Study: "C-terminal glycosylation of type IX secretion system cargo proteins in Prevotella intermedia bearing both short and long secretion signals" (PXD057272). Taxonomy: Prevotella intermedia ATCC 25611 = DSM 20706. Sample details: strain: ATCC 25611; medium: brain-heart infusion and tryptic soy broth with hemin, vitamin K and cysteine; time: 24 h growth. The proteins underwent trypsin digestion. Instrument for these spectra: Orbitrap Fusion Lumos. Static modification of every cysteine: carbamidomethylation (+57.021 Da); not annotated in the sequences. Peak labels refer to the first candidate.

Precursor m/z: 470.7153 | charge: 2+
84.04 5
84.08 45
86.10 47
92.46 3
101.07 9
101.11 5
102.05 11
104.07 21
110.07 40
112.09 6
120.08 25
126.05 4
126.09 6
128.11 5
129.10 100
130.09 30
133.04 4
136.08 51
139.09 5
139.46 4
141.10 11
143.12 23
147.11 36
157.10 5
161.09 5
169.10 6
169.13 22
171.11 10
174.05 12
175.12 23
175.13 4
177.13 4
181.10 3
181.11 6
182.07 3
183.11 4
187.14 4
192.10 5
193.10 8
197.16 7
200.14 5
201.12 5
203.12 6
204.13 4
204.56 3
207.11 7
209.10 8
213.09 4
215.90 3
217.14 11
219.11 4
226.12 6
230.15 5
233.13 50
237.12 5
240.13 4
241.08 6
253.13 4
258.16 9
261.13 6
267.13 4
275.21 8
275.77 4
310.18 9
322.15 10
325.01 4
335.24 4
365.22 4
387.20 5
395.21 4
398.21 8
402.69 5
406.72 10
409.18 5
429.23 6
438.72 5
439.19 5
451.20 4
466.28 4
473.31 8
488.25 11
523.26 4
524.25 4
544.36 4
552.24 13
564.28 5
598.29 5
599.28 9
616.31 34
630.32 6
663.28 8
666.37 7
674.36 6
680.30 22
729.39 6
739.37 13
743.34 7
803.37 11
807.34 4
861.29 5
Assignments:
175.12,y1
322.15,y2
451.20,y3
552.24,y4
680.30,y5
261.13,b2
258.16,y2-CH4SO
387.20,y3-CH4SO
488.25,y4-CH4SO
616.31,y5-CH4SO
663.28,y5-NH3
233.13,a2
438.72,precursor-CH4SO++
84.04,imm E-H2O
86.10,imm L/I
101.07,imm Q
102.05,imm E
112.09,imm R-NH3
Matches:
1. M[Oxidation]IQTEM[Oxidation]R (confidence 0.99)
Mods: oxidation on M1 and oxidation on M6; Elemental formula: C36H65N11O14S2; Precursor error: +0.7 ppm; Matched intensity: 26%; Source protein: Pyridoxal 5'-phosphate synthase subunit PdxS (pdxS, A0A0S3UJQ7)